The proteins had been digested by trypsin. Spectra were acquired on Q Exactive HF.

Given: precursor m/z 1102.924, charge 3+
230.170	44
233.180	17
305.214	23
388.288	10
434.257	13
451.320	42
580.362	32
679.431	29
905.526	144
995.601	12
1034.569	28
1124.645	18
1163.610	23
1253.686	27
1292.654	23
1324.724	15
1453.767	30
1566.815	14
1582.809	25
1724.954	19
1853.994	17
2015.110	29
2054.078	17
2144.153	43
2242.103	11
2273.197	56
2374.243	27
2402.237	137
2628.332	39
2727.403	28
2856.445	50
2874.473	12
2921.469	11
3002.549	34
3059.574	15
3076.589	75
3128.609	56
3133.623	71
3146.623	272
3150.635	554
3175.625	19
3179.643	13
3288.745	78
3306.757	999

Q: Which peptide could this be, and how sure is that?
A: {"(tmtpro)-EEK(tmtpro)EEAEEK(tmtpro)EEEPEVEK(tmtpro)": "99%"}

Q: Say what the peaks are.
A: 305.214 cleaved tag; 434.257 b1; 451.320 y1; 580.362 y2; 679.431 y3; 905.526 y5; 995.601 b3; 1034.569 y6; 1124.645 b4; 1163.610 y7; 1253.686 b5; 1292.654 y8; 1324.724 b6; 1453.767 b7; 1582.809 b8; 1724.954 y9; 1853.994 y10; 2015.110 b9; 2054.078 y12; 2144.153 b10; 2273.197 b11; 2374.243 a12; 2402.237 b12; 2628.332 b14; 2727.403 b15; 2856.445 b16; 3306.757 precursor

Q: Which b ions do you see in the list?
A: b1, b3, b4, b5, b6, b7, b8, b9, b10, b11, b12, b14, b15 and b16.